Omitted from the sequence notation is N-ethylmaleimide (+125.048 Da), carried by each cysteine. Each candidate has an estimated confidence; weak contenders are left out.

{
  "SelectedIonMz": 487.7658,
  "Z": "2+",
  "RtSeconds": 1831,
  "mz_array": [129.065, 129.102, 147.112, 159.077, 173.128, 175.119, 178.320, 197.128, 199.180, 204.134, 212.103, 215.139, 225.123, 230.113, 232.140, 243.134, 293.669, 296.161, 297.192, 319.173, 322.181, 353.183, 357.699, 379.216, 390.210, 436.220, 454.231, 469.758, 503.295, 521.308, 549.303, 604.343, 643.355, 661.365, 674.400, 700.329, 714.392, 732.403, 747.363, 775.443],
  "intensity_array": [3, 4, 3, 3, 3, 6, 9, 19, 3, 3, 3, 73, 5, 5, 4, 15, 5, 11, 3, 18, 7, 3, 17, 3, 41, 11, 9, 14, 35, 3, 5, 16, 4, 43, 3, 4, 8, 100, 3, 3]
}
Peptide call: EIAGTLASGR
Confidence: 0.99
PTMs: none
Calculated monoisotopic mass: 973.5193 Da
Precursor mass error: -2.3 ppm
Backbone bonds with an ion: 8 of 9
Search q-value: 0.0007
Precursor neutral mass: 973.517 Da
Order not shown by the fragments: E1-I2
Annotated peaks:
* 732.403 = y8+
* 215.139 = a2+
* 661.365 = y7+
* 390.210 = y4+
* 503.295 = y5+
* 319.173 = y3+
* 357.699 = y8-H2O++
* 604.343 = y6+
* 243.134 = b2+
* 296.161 = b3-H2O+
* 454.231 = b5-H2O+
* 714.392 = y8-H2O+
* 322.181 = y7-H2O++
* 175.119 = y1+
* 225.123 = b2-H2O+
* 230.113 = internal-AGT
* 293.669 = y6-H2O++
* 232.140 = y2+
* 643.355 = y7-H2O+
* 353.183 = b4-H2O+
* 159.077 = internal-GT
* 129.065 = internal-AG
* 212.103 = internal-AGT-H2O

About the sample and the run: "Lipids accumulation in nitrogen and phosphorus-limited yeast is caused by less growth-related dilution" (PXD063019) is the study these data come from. Species in the dataset: Yarrowia lipolytica and Rhodotorula toruloides. Conditions of this sample: strain: IFO0880; material: cells; method: label-free data-dependent acquisition, Orbitrap Fusion Lumos. The digesting enzyme was trypsin. The technique used to fragment the peptides was HCD.